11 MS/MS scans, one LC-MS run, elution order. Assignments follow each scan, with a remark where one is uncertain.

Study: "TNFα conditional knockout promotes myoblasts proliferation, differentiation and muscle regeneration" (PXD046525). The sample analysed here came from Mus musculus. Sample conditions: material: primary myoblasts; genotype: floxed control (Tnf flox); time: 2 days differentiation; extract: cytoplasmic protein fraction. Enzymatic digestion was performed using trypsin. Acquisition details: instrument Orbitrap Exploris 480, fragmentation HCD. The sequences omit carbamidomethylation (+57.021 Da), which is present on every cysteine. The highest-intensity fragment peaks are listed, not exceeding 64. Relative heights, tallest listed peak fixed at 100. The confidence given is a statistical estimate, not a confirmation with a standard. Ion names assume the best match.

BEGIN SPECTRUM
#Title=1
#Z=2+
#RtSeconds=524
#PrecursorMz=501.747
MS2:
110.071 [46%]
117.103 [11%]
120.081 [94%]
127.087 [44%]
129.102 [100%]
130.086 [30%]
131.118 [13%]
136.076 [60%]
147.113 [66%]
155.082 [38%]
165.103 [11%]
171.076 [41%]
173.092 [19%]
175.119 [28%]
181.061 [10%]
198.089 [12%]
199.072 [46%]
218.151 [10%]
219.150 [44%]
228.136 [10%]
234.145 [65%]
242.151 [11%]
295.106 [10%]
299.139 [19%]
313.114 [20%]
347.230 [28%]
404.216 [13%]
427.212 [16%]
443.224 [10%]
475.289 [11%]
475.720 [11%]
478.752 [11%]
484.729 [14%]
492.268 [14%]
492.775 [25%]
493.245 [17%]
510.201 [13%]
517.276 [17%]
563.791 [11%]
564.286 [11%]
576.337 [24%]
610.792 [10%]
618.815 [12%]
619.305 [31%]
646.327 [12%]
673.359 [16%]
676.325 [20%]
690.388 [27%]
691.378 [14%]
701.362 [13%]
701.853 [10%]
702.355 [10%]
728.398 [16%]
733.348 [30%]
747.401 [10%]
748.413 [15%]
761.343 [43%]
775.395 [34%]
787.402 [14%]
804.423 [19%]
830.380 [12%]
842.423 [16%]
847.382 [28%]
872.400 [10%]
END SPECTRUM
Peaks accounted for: 147.113 (y1 +K), 234.145 (y2 +S), 347.230 (y3 +L), 475.289 (y4 +Q), 576.337 (y5 +T), 804.423 (y7 +NN), 199.072 (b2 +[+26.0157]-DG), 313.114 (b3 +N), 129.102 (y1-H2O), 130.086 (y1-NH3), 673.359 (y6-NH3), 787.402 (y7-NH3), 181.061 (b2-H2O), 295.106 (b3-H2O), 510.201 (b5-H2O), 171.076 (a2)
Top hit: [+26.0157]-DGNNTQLSK
P(correct): 85%
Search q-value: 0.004
Species: Mus musculus
Residues the ladder does not order: D1-G2

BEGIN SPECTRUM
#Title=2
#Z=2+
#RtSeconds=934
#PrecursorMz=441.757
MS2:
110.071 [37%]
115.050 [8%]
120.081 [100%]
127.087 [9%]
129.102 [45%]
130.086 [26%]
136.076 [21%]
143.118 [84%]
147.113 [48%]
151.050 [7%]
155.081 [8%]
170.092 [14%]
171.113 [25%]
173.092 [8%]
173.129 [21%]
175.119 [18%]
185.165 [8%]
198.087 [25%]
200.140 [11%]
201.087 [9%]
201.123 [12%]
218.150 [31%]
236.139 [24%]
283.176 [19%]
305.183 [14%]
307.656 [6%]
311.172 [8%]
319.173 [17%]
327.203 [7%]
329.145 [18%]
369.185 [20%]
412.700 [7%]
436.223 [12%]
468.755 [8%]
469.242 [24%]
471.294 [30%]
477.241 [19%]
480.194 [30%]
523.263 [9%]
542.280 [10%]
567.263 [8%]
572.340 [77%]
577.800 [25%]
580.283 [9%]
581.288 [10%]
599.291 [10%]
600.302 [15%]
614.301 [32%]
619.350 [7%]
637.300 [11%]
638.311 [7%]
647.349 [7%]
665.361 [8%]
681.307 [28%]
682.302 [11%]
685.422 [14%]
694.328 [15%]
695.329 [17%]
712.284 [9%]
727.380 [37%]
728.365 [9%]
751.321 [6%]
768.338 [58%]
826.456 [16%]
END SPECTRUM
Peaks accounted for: 147.113 (y1 +K), 218.150 (y2 +A), 471.294 (y5 +GPV), 572.340 (y6 +T), 685.422 (y7 +I), 198.087 (b3 +GS[-18.0106]A), 311.172 (b4 +I), 469.242 (b6 +TG), 665.361 (b8 +PV), 129.102 (y1-H2O), 130.086 (y1-NH3), 200.140 (y2-H2O), 201.123 (y2-NH3), 647.349 (b8-H2O), 170.092 (a3), 283.176 (a4)
Top hit: GS[-18.0106]AITGPVAK
P(correct): 85%
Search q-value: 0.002
Species: Mus musculus
Residues the ladder does not order: G1-A3, P7-V8

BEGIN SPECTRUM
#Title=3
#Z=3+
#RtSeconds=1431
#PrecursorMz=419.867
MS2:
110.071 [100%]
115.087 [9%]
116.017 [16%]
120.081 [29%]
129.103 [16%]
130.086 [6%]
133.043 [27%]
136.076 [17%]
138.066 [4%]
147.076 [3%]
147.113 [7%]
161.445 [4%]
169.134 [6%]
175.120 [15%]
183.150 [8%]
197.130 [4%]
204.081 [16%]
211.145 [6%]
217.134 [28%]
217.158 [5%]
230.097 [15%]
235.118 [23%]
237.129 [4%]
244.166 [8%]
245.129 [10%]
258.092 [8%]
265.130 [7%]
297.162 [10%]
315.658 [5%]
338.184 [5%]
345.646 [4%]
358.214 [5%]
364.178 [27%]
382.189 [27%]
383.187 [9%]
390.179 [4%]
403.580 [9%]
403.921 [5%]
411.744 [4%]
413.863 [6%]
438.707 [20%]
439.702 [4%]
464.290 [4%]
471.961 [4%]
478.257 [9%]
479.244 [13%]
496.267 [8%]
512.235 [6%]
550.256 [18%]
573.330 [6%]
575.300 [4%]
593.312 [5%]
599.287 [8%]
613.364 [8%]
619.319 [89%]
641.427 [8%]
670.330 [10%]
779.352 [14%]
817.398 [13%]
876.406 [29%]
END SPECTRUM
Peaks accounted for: 175.120 (y1 +R), 338.184 (y2 +Y), 619.319 (y5 +PT[-18.0106]T), 779.352 (y6 +C), 390.179 (y6^2), 876.406 (y7 +P), 438.707 (y7^2), 235.118 (b2 +HP), 382.189 (b3 +F), 479.244 (b4 +P), 364.178 (b3-H2O), 413.863 (precursor-H2O^3), 217.134 (int. PF-CO), 230.097 (int. PC-CO), 245.129 (int. PF), 258.092 (int. PC), 110.071 (imm H), 120.081 (imm F), 133.043 (imm C(cam)), 136.076 (imm Y)
Top hit: HPFPCPT[-18.0106]TYR
P(correct): 45%
Close rivals: HPFPCPTT[-18.0106]YR - 45%
Species: Mus musculus

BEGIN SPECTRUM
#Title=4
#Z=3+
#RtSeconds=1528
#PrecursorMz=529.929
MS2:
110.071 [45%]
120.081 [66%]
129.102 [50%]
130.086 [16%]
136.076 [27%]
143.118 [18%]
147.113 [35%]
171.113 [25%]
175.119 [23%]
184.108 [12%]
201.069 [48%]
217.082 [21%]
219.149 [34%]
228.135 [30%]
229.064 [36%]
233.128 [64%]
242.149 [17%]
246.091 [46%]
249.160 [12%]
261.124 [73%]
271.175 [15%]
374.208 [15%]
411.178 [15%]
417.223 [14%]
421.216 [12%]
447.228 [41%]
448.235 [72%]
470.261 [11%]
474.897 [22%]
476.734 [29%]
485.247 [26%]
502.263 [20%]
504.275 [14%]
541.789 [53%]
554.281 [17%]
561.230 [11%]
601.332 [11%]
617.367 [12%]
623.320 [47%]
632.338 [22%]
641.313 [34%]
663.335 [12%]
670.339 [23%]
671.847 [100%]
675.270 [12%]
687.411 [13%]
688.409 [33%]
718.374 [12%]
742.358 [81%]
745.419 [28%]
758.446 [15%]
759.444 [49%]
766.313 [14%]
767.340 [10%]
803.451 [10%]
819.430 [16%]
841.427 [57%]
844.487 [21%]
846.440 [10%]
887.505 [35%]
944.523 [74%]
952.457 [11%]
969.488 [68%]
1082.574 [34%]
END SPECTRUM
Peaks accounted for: 175.119 (y1 +R), 417.223 (y3 +QN), 554.281 (y4 +H), 641.313 (y5 +S), 742.358 (y6 +T), 841.427 (y7 +V), 421.216 (y7^2), 969.488 (y8 +Q), 485.247 (y8^2), 1082.574 (y9 +I), 541.789 (y9^2), 623.320 (y10^2 +Y), 671.847 (y11^2 +P), 448.235 (y11^3), 246.091 (b2 +MN), 952.457 (y8-NH3), 476.734 (y8-NH3^2), 663.335 (y11-NH3^2), 229.064 (b2-NH3), 374.208 (int. PYI), 502.263 (int. PYIQ), 601.332 (int. PYIQV), 110.071 (imm H), 136.076 (imm Y)
Top hit: MNPYIQVTSHQNR
P(correct): 99%
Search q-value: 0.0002
Species: Mus musculus
Residues the ladder does not order: M1-N2, Q11-N12

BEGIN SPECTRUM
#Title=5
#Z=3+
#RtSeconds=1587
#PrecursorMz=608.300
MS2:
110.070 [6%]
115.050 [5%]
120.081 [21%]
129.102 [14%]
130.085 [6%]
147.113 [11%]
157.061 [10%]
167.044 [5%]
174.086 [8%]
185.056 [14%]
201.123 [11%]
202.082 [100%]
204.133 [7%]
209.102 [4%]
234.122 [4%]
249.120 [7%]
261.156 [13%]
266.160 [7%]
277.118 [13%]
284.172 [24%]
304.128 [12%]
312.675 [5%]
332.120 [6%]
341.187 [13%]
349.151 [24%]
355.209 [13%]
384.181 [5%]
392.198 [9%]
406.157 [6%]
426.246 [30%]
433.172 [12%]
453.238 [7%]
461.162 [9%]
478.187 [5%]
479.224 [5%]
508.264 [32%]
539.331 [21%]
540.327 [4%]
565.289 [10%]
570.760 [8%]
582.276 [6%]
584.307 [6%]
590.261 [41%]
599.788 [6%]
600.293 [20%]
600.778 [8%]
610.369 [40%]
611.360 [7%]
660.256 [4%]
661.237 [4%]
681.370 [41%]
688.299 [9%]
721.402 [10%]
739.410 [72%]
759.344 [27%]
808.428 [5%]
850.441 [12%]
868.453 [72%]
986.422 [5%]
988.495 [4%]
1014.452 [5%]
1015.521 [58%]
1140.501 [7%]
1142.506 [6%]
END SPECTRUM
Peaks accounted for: 426.246 (y4), 584.307 (y6 +SA), 681.370 (y7 +P), 341.187 (y7^2), 688.299 (b5), 759.344 (b6 +A), 479.224 (b8^2 +PT), 1014.452 (b9 +G), 1142.506 (b10 +Q)
Top hit: RTDWEAPTGQPSAPGPR
P(correct): 85%
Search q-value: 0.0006
Species: Mus musculus
Residues the ladder does not order: R1-E5, P7-T8, S12-A13, P14-R17

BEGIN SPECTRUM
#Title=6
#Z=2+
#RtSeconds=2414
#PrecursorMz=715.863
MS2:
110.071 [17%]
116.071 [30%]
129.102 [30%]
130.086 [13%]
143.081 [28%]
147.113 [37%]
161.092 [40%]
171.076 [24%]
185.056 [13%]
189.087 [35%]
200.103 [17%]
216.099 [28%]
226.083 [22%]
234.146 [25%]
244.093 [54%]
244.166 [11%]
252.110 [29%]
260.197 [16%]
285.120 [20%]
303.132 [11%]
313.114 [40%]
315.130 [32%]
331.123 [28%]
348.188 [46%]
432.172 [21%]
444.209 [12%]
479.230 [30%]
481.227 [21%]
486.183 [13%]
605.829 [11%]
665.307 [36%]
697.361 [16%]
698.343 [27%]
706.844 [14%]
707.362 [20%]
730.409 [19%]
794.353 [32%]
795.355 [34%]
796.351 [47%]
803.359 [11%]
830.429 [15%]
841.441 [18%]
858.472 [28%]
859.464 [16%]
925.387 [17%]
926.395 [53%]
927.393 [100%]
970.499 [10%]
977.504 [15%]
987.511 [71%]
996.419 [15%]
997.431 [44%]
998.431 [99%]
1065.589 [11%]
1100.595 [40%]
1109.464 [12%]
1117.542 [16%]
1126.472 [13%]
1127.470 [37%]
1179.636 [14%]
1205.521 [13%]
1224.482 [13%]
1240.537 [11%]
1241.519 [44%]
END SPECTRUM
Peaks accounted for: 147.113 (y1 +K), 260.197 (y2 +L), 730.409 (y6), 858.472 (y7 +Q), 987.511 (y8 +E), 1100.595 (y9 +L), 331.123 (b3 +N[+0.9840]SQ), 444.209 (b4 +L), 129.102 (y1-H2O), 130.086 (y1-NH3), 841.441 (y7-NH3), 605.829 (y10-H2O^2), 185.056 (b2-H2O), 313.114 (b3-H2O), 303.132 (a3)
Top hit: N[+0.9840]SQLEQENNLLK
P(correct): 99%
Species: Mus musculus
Residues the ladder does not order: N1-Q3, E7-L10

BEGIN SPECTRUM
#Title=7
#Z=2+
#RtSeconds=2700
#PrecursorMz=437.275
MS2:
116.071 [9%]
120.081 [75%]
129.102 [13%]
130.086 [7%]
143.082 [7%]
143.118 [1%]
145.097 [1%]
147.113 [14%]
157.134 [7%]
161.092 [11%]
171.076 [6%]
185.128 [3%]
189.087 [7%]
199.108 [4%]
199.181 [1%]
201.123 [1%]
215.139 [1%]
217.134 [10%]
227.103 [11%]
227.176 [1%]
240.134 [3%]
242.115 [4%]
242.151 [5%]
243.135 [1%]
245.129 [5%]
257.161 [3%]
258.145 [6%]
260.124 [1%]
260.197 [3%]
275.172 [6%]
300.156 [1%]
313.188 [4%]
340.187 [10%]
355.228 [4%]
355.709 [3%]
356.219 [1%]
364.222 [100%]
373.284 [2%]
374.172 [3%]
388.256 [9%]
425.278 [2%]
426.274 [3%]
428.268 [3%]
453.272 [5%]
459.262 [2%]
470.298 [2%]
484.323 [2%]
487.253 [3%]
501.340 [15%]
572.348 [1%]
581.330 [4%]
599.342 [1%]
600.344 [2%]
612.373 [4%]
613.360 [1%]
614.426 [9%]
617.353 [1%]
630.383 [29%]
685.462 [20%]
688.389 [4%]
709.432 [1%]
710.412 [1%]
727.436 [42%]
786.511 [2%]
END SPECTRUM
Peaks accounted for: 147.113 (y1 +K), 260.197 (y2 +L), 373.284 (y3 +L), 501.340 (y4 +Q), 614.426 (y5 +L), 685.462 (y6 +A), 786.511 (y7 +T), 189.087 (b2 +ST), 260.124 (b3 +A), 727.436 (b7), 129.102 (y1-H2O), 130.086 (y1-NH3), 171.076 (b2-H2O), 242.115 (b3-H2O), 709.432 (b7-H2O), 710.412 (b7-NH3), 161.092 (a2), 428.268 (precursor-H2O^2), 313.188 (int. ALQ), 426.274 (int. ALQL)
Top hit: STALQLLK
P(correct): 99%
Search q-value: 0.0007
Species: Mus musculus
Residues the ladder does not order: none

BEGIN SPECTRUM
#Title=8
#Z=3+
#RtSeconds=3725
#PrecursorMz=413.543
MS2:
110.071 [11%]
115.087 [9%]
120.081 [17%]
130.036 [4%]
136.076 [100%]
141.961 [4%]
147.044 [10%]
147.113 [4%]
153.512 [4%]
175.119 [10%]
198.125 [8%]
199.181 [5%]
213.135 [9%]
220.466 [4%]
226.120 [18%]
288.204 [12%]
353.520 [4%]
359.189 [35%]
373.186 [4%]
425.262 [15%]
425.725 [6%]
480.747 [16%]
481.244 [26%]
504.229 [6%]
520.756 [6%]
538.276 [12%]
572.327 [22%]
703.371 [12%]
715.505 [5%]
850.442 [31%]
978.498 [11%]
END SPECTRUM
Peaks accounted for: 175.119 (y1 +R), 288.204 (y2 +L), 425.262 (y3 +H), 213.135 (y3^2), 572.327 (y4 +F), 703.371 (y5 +M), 850.442 (y6 +F), 425.725 (y6^2), 978.498 (y7 +Q), 538.276 (y8^2 +P), 359.189 (y8^3), 481.244 (y7-NH3^2), 198.125 (int. PQ-CO), 226.120 (int. PQ), 373.186 (int. PQF), 504.229 (int. PQFM), 110.071 (imm H), 120.081 (imm F), 136.076 (imm Y)
Top hit: YPQFMFHLR
P(correct): 99%
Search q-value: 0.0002
Residues the ladder does not order: none

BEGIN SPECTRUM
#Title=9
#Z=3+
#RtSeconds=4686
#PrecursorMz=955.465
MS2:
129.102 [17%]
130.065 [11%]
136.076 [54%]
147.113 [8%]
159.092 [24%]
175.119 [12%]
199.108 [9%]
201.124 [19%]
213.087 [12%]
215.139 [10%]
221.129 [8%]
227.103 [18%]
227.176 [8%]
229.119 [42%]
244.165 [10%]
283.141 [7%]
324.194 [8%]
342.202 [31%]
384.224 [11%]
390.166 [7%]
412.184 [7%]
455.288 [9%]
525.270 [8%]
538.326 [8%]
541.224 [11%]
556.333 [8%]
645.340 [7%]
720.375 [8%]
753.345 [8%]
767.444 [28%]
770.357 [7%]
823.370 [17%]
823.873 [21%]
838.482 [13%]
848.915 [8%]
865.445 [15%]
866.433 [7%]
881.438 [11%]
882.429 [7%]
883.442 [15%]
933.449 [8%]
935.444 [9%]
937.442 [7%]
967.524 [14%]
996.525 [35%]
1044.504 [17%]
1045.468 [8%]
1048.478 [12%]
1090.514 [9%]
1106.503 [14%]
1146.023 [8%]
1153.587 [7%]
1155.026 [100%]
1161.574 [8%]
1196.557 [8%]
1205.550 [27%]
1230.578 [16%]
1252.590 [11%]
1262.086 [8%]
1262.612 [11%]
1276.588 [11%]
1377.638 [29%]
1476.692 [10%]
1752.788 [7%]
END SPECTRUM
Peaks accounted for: 175.119 (y1 +R), 1252.590 (y11), 1106.503 (y21^2), 1155.026 (y22^2 +P), 1205.550 (y23^2 +T), 1262.086 (y24^2 +I), 229.119 (b2 +EV), 342.202 (b3 +I), 455.288 (b4 +I), 556.333 (b5 +T), 1146.023 (y22-H2O^2), 324.194 (b3-H2O), 538.326 (b5-H2O), 201.124 (a2), 199.108 (int. TP), 213.087 (int. PN[+0.9840]), 215.139 (int. IT), 227.176 (int. II), 136.076 (imm Y), 159.092 (imm W)
Top hit: EVIITPN[+0.9840]SAWGGEGSLGCGIGYGYLHR
P(correct): 75%

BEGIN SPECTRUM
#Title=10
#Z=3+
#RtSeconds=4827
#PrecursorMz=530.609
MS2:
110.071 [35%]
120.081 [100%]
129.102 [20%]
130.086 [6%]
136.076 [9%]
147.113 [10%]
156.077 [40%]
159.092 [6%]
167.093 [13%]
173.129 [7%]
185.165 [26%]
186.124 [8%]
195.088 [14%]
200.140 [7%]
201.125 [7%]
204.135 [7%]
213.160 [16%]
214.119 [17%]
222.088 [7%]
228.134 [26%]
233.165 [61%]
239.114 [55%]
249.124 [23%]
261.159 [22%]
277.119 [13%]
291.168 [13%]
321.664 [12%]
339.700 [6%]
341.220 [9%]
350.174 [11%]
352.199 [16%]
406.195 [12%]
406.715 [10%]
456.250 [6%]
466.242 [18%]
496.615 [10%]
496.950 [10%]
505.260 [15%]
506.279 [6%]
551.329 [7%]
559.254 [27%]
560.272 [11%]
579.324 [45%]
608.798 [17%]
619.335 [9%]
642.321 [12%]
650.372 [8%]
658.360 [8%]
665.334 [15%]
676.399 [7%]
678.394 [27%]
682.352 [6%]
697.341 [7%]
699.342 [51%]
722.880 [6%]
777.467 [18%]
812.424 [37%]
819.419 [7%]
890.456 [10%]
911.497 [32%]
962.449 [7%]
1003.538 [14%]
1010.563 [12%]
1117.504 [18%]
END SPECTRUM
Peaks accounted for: 156.077 (y1 +H), 697.341 (y6), 1117.504 (y10), 559.254 (y10^2), 608.798 (y11^2 +V), 406.195 (y11^3), 665.334 (y12^2 +I), 261.159 (b2 +FI), 233.165 (a2), 110.071 (imm H), 120.081 (imm F)
Top hit: FIIVSAFDHFASVH
P(correct): 85%
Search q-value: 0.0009
Species: Mus musculus
Residues the ladder does not order: F1-I2, S5-D8, H9-V13

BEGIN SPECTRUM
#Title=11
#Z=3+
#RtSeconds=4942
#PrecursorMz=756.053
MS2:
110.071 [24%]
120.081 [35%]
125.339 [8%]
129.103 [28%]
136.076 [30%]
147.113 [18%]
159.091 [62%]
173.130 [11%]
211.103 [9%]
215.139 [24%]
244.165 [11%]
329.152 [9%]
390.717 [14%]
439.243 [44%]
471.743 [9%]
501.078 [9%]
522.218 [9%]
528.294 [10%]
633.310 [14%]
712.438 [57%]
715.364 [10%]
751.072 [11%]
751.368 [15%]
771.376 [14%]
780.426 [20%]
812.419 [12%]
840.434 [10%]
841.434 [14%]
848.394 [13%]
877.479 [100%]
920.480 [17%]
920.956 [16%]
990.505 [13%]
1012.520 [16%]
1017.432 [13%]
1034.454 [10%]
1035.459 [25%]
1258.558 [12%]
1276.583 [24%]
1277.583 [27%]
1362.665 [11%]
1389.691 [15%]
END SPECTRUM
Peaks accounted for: 780.426 (y7), 390.717 (y7^2), 877.479 (y8 +P), 439.243 (y8^2), 1276.583 (b11), 1017.432 (b9-H2O), 215.139 (a2), 159.091 (imm W), 1277.583 (b11 iso1)
Top hit: EIWGVEPSDLQIPPPNLPKD, carrying a sodium ion in place of a proton (+21.982 Da) at an undetermined site
P(correct): 40%